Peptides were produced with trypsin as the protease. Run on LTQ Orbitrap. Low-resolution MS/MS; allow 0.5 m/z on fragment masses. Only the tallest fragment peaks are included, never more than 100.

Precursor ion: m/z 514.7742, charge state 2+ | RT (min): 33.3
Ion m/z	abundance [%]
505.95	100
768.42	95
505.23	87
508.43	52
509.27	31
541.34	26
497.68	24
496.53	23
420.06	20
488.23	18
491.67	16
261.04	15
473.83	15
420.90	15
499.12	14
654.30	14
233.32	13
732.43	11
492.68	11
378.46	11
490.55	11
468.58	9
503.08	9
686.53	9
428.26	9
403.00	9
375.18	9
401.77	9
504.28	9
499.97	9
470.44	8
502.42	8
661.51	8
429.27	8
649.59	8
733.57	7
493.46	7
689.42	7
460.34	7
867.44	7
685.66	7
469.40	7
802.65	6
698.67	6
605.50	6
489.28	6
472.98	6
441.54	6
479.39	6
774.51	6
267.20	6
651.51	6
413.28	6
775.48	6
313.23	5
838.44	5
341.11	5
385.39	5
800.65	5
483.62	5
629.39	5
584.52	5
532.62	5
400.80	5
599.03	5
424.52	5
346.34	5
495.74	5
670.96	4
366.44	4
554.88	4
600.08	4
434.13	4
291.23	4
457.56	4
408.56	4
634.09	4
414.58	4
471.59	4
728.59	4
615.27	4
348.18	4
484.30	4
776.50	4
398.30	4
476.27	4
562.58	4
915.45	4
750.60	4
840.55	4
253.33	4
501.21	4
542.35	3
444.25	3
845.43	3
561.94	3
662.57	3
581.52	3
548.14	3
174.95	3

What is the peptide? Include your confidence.
LFNLYSSGK (99%)

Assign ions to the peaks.
505.95	precursor-H2O++
768.42	y7+
541.34	y5+
488.23	b4+
261.04	b2+
654.30	y6+
233.32	a2+
375.18	b3+
489.28	b4+ 13C
291.23	y3+
915.45	y8+
542.35	y5+ 13C

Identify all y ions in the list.
y3, y5, y6, y7 and y8.